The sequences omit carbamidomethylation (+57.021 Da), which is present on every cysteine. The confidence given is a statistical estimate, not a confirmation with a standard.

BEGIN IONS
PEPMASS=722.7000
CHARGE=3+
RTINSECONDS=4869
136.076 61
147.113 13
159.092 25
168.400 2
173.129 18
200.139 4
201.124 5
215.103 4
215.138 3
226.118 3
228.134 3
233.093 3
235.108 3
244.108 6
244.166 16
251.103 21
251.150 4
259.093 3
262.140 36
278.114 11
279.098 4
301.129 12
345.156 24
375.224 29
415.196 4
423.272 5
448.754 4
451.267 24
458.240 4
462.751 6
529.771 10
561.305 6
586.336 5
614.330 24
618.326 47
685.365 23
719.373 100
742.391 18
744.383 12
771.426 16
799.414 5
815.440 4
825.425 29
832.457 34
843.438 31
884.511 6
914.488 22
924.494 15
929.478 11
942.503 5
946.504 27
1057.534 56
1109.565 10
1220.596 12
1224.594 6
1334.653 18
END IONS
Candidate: SLIHYAGTVDYNITGWLDK [0.99]
Formula: C100H148N24O30
Monoisotopic mass: 2165.0793 Da
Error: -0.5 ppm
Intensity explained: 87%
Bond coverage: 16 of 18
Protein match: Myosin-2 (Myh2, G3UW82)
Position in protein: 581-599
Organism: Mus musculus
Cleavage: one end was not made by the enzyme
Order not fixed by the main ion series: S1-L2, I3-H4
Explained peaks: 147.113 = y1; 262.140 = y2; 375.224 = y3; 561.305 = y4; 618.326 = y5; 719.373 = y6; 832.457 = y7; 946.504 = y8; 1109.565 = y9; 1224.594 = y10; 201.124 = b2; 451.267 = b4; 614.330 = b5; 685.365 = b6; 742.391 = b7; 843.438 = b8; 942.503 = b9; 1057.534 = b10; 1220.596 = b11; 929.478 = y8-NH3; 825.425 = b8-H2O; 924.494 = b9-H2O; 462.751 = b9-H2O++; 173.129 = a2; 423.272 = a4; 586.336 = a5; 815.440 = a8; 200.139 = int NI-CO; 215.103 = int VD; 215.138 = int IT; 228.134 = int NI; 235.108 = int YA; 244.108 = int GW; 251.103 = int DY-CO; 251.150 = int IH; 278.114 = int YN; 279.098 = int DY; 301.129 = int HY; 345.156 = int TGW; 415.196 = int WLD; 458.240 = int ITGW; 136.076 = Y immonium; 159.092 = W immonium

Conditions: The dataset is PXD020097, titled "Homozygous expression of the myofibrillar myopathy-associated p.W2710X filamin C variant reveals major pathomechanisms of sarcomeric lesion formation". The sample comes from Mus musculus. The digesting enzyme was trypsin. MS/MS acquired on Q Exactive.